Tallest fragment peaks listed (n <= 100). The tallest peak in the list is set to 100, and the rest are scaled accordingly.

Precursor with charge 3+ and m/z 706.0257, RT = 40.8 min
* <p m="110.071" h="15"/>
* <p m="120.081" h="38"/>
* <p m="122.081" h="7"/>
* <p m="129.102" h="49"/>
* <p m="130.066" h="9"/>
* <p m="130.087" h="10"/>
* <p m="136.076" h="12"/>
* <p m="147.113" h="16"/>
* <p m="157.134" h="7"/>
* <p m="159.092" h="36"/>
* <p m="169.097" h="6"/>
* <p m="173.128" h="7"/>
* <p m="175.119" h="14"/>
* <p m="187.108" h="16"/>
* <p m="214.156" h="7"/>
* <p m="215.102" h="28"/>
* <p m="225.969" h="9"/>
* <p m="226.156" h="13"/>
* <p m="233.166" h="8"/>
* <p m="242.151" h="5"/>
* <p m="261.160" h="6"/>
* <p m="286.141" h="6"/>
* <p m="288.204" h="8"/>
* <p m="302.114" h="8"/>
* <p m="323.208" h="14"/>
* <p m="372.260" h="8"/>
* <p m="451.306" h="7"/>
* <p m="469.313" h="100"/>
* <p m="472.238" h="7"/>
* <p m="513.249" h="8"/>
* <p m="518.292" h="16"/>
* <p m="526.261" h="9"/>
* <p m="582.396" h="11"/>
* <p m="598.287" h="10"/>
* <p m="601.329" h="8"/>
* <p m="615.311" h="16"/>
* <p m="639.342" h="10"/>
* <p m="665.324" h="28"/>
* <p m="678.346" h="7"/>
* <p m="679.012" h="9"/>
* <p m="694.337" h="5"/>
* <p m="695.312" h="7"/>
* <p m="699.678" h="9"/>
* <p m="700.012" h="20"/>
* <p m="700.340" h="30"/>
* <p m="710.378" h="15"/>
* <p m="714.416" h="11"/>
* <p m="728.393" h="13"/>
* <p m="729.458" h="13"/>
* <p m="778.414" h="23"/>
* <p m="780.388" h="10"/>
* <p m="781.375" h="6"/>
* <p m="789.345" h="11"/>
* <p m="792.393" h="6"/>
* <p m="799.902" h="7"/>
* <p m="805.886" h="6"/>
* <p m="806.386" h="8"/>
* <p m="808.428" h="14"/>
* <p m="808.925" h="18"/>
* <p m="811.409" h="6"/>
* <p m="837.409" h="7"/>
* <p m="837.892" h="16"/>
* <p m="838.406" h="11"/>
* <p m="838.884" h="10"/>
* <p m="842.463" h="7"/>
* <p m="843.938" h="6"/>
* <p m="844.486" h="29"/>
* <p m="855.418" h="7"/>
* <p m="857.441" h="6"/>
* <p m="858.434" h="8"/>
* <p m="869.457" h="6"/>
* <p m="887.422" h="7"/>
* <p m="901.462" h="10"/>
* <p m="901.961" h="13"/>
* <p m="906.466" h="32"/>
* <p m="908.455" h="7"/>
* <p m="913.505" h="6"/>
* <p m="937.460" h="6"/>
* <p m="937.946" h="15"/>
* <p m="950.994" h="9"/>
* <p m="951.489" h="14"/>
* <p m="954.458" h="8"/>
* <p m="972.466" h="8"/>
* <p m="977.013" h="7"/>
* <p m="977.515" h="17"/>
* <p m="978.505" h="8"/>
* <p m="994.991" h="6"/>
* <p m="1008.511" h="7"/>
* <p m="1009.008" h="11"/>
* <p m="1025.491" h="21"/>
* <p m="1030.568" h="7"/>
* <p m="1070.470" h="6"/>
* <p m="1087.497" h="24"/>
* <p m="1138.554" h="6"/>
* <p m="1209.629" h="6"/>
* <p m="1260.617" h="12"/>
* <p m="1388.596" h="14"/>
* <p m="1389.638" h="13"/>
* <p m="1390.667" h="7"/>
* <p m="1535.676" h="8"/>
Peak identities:
ion	m/z
y1 +R	175.12
y2 +I	288.20
y4 +TE	518.29
y5 +M[Oxidation]	665.32
y6 +L	778.41
y7 +Q	906.47
y8 +A	977.52
y14++	808.43
y15++ +A	843.94
y16++ +D	901.46
y17++ +V	950.99
y18++ +D	1008.51
b2 +VD	215.10
b10	1025.49
b10++	513.25
b12 +LA	1209.63
y5-CH4SO	601.33
y6-CH4SO	714.42
y8-CH4SO	913.51
y14-NH3++	799.90
y16-CH4SO++	869.46
a2	187.11
precursor-NH3+++	700.01
int(VDA)	286.14
int(PKGQD)	526.26
int(PKGQDL)	639.34
precursor-NH3+++ isotope	700.34
y14++ isotope	808.93
y16++ isotope	901.96
y17++ isotope	951.49
y18++ isotope	1009.01
Possible identities:
  VDVDAPKGQDLAQLM[Oxidation]TEIR at M+1 (prob. 90%)
PTMs: oxidation on M15 | Chemical formula: C89H151N25O32S | Calculated monoisotopic mass: 2114.0678 Da | Cleavages seen: 13 of 18

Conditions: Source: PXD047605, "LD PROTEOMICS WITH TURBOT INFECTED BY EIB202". The sample originates from Scophthalmus maximus. The sample: material: liver lipid droplets; time: 48 hours post-injection; treatment: PBS injection (control). Peptides were produced with trypsin as the protease. Fragmentation by HCD; spectra measured on Q Exactive HF.